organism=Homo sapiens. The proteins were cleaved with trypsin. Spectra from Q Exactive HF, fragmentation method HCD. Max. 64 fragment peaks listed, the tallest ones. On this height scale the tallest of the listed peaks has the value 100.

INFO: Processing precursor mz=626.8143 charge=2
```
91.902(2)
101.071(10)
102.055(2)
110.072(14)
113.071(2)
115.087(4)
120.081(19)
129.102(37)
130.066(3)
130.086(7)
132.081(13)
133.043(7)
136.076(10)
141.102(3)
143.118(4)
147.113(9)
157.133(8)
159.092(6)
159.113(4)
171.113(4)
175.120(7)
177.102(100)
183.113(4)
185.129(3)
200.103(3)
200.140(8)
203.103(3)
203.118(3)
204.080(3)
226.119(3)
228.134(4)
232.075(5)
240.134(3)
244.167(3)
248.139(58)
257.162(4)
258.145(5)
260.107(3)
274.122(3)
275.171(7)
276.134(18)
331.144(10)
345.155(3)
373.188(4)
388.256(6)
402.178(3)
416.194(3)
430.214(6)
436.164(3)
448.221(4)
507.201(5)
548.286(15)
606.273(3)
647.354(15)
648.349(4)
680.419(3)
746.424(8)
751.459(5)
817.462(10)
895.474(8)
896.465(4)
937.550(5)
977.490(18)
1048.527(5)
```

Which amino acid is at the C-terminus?
It is lysine (K).

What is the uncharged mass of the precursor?
The m/z less the proton mass (1.00728), all multiplied by 2, is 1251.614 Da.

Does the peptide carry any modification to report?
Reportable modification: yes; carbamidomethylation on the N-terminus, carbamidomethylation on C3 and carbamidomethylation on C7.

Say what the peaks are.
147.11 = y1, 275.17 = y2, 388.26 = y3, 548.29 = y4, 647.35 = y5, 746.42 = y6, 817.46 = y7, 977.49 = y8, 1048.53 = y9, 276.13 = b2, 436.16 = b3, 507.20 = b4, 606.27 = b5, 129.10 = y1-H2O, 130.09 = y1-NH3, 257.16 = y2-H2O, 258.15 = y2-NH3, 177.10 = a1, 248.14 = a2, 143.12 = internal AV-CO, 171.11 = internal AV, 204.08 = internal AC(cam)-CO, 232.08 = internal AC(cam), 260.11 = internal VC(cam), 274.12 = internal C(cam)I, 331.14 = internal C(cam)AV, 373.19 = internal VC(cam)I, 402.18 = internal C(cam)IQ, 430.21 = internal C(cam)AVV, 101.07 = Q immonium, 120.08 = F immonium, 133.04 = C(cam) immonium

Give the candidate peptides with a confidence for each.
(cam)-FAC(cam)AVVC(cam)IQK
Est. probability: 85%
Close rivals: nothing close

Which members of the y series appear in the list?
y1, y2, y3, y4, y5, y6, y7, y8 and y9.